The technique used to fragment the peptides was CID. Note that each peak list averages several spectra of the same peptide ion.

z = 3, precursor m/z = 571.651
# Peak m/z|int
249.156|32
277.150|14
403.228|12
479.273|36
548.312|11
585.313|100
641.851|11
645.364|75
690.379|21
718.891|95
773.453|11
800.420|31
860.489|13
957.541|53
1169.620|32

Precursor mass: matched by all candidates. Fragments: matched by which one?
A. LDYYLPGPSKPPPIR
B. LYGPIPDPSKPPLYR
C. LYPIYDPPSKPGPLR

B fits best. How many b and y ions match? 1 for A, 13 for B and 3 for C.

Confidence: near certain, 99%
Labelled peaks: a2 = 249.156; b2 = 277.150; y8++ = 479.273; y4 = 548.312; y10++ = 585.313; y11++ = 641.851; y5 = 645.364; y12++ = 690.379; y13++ = 718.891; y6 = 773.453; y14++ = 800.420; y7 = 860.489; y8 = 957.541; y10 = 1169.620